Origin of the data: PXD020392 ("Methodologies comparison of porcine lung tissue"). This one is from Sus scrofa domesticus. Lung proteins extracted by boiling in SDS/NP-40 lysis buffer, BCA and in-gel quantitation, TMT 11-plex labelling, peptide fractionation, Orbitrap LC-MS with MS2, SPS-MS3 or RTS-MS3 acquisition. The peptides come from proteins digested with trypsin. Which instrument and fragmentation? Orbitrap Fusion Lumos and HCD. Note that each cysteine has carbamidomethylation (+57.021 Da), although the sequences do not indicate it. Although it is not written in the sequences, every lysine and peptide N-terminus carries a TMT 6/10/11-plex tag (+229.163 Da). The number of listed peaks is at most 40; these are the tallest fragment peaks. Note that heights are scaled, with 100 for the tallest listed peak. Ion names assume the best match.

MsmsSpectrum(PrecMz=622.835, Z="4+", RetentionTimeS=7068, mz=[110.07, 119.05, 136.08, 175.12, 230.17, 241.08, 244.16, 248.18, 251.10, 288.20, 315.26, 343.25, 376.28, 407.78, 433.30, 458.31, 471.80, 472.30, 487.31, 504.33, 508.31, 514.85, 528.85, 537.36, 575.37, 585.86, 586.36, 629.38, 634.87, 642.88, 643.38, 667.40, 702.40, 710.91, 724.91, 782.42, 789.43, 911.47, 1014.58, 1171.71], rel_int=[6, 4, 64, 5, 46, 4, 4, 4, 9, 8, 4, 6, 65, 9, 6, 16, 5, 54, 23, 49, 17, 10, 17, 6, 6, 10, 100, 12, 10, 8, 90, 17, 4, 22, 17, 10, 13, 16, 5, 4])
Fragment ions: 136.08: immonium Y; 230.17: intact tag; 244.16: y2-NH3^2+; 315.26: a1; 343.25: b1; 376.28: y1; 407.78: b3^2+; 472.30: b4^2+; 487.31: y2-NH3; 504.33: y2; 528.85: b5^2+; 586.36: b6^2+; 634.87: b7-NH3^2+; 643.38: b7^2+; 667.40: y3; 724.91: b8^2+; 782.42: y4; 789.43: b9^2+; 911.47: y5; 1171.71: b6
Best match: IKNEIDNYEEDYQK
Confidence: confident
Mods: only the fixed ones
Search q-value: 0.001
Measured neutral mass: 2487.311 Da
Specificity: one end was not made by the enzyme